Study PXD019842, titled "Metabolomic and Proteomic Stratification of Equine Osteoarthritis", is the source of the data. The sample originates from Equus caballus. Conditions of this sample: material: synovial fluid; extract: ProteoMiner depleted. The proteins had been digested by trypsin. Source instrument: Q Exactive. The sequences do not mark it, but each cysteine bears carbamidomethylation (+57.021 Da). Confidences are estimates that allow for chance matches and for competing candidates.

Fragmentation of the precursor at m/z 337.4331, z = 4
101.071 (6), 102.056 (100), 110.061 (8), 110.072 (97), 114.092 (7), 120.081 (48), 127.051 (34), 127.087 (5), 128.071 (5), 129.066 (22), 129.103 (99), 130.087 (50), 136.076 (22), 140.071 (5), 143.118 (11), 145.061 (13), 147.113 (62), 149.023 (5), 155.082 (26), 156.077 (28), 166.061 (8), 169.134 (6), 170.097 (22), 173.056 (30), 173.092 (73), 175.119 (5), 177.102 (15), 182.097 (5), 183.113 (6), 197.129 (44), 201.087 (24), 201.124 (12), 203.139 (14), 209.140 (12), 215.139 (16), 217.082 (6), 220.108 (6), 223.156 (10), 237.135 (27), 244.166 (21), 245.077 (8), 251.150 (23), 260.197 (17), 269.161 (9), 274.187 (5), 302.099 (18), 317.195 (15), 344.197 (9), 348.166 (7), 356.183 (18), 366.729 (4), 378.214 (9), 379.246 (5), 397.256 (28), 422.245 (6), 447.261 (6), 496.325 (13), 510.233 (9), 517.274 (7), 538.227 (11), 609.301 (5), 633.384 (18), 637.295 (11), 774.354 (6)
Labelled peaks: 102.06 imm. E, 110.07 imm. H, 129.10 y1-H2O+, 130.09 y1-NH3+, 147.11 y1+, 173.09 a2+, 201.09 b2+, 260.20 y2+, 302.10 int. GDE, 317.20 y5++, 366.73 y6++, 379.25 y3-H2O+, 397.26 y3+, 422.25 y7-H2O++, 496.33 y4+, 517.27 y9++, 633.38 y5+
Potential peptides:
  AEIGDEVHVHLK (99%)
Chemical formula: C59H95N17O19 | Theoretical neutral mass: 1345.6990 Da | Cleavages seen: 8 of 11 | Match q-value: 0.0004 | From protein: Ceruloplasmin (CP, F6PQ46) | Residues: 98-109 | Precursor neutral mass: 1345.703 Da | Residues the ladder does not order: A1-E2, G4-E6